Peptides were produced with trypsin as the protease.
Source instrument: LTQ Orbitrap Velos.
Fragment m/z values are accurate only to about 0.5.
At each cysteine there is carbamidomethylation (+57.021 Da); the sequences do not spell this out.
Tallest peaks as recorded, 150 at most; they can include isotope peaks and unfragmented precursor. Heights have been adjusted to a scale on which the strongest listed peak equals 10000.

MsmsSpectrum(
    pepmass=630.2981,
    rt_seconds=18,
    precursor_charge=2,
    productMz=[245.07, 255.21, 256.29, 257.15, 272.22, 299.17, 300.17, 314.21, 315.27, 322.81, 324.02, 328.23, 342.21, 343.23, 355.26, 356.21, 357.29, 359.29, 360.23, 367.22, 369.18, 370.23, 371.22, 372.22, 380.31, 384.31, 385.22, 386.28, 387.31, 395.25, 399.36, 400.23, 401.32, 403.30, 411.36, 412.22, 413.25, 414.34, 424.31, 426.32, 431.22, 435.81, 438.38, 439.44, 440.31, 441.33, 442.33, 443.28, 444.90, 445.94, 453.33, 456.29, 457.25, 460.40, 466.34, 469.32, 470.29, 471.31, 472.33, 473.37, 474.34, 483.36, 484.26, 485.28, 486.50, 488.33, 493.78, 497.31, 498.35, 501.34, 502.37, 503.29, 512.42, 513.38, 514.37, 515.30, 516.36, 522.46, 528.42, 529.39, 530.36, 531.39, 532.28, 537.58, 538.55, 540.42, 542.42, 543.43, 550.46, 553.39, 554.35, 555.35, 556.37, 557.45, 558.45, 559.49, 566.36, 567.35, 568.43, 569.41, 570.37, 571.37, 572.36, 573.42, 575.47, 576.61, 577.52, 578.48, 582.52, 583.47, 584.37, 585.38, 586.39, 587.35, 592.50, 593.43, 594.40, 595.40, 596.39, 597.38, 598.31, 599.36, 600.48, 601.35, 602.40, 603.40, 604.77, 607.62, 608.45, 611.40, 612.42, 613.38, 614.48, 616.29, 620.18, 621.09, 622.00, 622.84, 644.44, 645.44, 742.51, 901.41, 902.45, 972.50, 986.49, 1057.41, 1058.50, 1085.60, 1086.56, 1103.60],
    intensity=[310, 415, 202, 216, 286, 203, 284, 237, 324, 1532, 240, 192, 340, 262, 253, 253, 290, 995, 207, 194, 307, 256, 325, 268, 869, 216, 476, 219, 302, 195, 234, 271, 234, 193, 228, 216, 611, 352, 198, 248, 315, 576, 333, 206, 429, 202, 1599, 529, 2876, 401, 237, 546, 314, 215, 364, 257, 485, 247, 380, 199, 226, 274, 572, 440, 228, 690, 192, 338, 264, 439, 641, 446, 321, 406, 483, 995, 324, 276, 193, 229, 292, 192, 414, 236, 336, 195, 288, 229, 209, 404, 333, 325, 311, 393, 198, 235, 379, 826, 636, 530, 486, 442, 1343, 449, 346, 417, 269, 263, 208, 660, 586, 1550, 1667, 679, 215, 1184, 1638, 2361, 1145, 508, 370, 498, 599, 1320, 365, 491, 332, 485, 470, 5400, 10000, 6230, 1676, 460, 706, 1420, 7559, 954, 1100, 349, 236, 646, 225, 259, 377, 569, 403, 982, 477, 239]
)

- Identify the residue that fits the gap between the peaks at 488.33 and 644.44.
  They sit 156.11 apart, and that matches arginine (R) (residue mass 156.10).

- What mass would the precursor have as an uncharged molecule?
  Computed: 1258.582 Da. Method: (m/z − 1.00728) × 2.

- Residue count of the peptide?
  Residue count: 11.

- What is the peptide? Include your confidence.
  1. NAADEDREALR	99%

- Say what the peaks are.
  257.15 b3; 322.81 y5^2+; 355.26 b4-17; 359.29 y3; 360.23 y3 M+1; 380.31 y6^2+; 444.90 y7^2+; 488.33 y4; 616.29 b6; 621.09 p-18^2+; 644.44 y5; 645.44 y5 M+1; 901.41 b8; 902.45 b8 M+1; 972.50 b9; 1085.60 b10; 1086.56 b10 M+1

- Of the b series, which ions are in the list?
  b3, b6, b8, b9 and b10.

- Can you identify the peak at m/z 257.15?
  At m/z 257.15 the ion is b3, which denotes the first 3 residues (NAA), charge 1+.

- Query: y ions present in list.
  y3, y4, y5, y6 and y7.

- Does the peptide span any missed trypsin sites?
  1, after R7.